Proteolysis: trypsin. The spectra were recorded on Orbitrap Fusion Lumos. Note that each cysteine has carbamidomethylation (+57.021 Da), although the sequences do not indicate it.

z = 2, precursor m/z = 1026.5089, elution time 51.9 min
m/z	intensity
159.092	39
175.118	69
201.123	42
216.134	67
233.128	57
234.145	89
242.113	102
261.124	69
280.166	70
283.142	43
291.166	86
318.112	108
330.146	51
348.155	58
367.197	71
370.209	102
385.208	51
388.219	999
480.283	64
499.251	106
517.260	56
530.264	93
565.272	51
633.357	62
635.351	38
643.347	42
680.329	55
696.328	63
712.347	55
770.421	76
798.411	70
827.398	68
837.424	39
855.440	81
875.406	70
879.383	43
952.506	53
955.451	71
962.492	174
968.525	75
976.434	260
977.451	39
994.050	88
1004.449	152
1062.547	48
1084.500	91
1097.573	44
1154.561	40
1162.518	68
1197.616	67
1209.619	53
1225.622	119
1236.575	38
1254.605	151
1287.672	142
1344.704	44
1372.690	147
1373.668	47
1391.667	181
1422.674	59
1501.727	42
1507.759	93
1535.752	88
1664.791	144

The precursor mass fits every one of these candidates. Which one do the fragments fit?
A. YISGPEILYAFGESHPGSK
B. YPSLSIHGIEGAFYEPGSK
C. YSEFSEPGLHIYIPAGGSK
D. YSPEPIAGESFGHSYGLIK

Answer: B

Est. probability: 0.99
Peak annotations:
- y2, 234.145
- y3, 291.166
- y4, 388.219
- y5, 517.260
- y6, 680.329
- y7, 827.398
- y9, 955.451
- y10, 1084.500
- y12, 1254.605
- y13, 1391.667
- y13(2+), 696.328
- b2, 261.124
- b3, 348.155
- b7, 798.411
- b8, 855.440
- b9, 968.525
- b10, 1097.573
- b12, 1225.622
- b13, 1372.690
- b14, 1535.752
- b15, 1664.791
- y2-H2O, 216.134
- y4-H2O, 370.209
- y5-H2O, 499.251
- y12-H2O, 1236.575
- y13-H2O, 1373.668
- b3-H2O, 330.146
- b5-H2O, 530.264
- b6-H2O, 643.347
- b8-H2O, 837.424
- a2, 233.128
- a7, 770.421
- a14, 1507.759
- internal SL, 201.123
- internal PGS, 242.113
- internal PSLS, 385.208
- internal PSLSIH, 635.351